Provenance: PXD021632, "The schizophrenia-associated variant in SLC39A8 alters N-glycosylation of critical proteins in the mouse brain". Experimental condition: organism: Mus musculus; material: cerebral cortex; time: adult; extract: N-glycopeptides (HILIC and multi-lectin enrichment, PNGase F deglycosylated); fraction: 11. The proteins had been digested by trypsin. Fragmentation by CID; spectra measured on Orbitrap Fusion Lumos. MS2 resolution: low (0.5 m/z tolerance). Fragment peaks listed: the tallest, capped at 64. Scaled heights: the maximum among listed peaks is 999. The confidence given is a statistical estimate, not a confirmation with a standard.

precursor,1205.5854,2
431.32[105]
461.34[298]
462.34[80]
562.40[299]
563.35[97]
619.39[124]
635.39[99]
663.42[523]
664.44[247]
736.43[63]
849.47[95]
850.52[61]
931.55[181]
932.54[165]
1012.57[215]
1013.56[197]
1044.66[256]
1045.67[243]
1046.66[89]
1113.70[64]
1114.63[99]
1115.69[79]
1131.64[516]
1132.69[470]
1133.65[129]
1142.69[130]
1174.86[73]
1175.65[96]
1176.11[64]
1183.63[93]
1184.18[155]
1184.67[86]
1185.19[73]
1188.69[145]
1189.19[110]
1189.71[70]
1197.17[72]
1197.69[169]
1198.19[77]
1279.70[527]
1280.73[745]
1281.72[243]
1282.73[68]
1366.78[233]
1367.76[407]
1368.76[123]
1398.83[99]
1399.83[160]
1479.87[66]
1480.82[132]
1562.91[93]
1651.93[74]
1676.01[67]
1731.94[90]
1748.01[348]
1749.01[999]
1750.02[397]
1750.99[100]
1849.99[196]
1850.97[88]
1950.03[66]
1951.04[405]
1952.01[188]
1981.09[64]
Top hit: [+229.1629]-NSMTPGNLSPGIYLC[+57.0215]N[+0.9840]ATNR (90%) or [+229.1629]-NSMTPGNLSPGIYLC[+57.0215]NATN[+0.9840]R (5%)
Too few site-determining ions to place the modification firmly.
Modifications: a TMT 6/10/11-plex tag on the N-terminus, carbamidomethylation on C15 and deamidation on N16
Formula: C98[13C]4H165N28[15N]O34S2
Matched intensity: 39%
Bonds covered: 10 of 19
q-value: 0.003
Precursor neutral mass: 2409.156 Da
Residues whose order the peaks leave open: N1-S2, P5-N7, P10-I12, C15-N16, A17-R20
Peak identities under the best match: 1279.70 y11 | 663.42 b4 | 1131.64 b9 | 1748.01 y16 | 562.40 b3 | 461.34 y4 | 1044.66 b8 | 664.44 b4 13C | 1366.78 y12 | 1012.57 y8 | 931.55 b7 | 431.32 b2 | 635.39 a4 | 1114.63 b9-NH3 | 1398.83 b12 | 563.35 b3 13C | 849.47 y7 | 462.34 y4 13C | 1115.69 b9-NH3 13C | 1479.87 y13 | 1950.03 b16 | 1113.70 b9-H2O | 736.43 y6 | 850.52 y7 13C